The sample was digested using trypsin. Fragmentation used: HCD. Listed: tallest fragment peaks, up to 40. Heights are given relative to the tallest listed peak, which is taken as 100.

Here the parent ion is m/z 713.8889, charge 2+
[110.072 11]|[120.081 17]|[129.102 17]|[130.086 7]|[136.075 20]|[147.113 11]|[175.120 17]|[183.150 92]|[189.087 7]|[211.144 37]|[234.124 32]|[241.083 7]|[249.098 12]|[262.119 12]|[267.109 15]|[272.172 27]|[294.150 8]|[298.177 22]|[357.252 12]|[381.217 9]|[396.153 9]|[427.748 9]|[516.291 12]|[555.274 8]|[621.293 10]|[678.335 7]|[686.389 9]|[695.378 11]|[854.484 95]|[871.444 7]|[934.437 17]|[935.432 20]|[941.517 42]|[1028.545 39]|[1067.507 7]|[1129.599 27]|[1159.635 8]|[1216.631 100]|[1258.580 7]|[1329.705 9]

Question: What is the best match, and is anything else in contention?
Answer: PISTSSPAGLAAAQR (confidence 99%)

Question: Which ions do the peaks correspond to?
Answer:
| m/z | ion |
|---|---|
| 1216.631 | y13 |
| 854.484 | y9 |
| 183.150 | a2 |
| 941.517 | y10 |
| 1028.545 | y11 |
| 211.144 | b2 |
| 1129.599 | y12 |
| 298.177 | b3 |
| 175.120 | y1 |
| 516.291 | y5 |
| 381.217 | b4-H2O |
| 1329.705 | y14 |
| 427.748 | y9²⁺ |
| 686.389 | y7 |
| 555.274 | b6-H2O |
| 189.087 | int. ST |

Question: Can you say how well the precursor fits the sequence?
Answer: The calculated m/z equals 713.8861; accordingly, the error equals +4.0 ppm.

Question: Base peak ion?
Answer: m/z 1216.631 is y13: the last 13 residues (STSSPAGLAAAQR), charge 1+.

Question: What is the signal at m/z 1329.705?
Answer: The ion y14 gives the peak at m/z 1329.705; it corresponds to the last 14 residues (ISTSSPAGLAAAQR), charge 1+.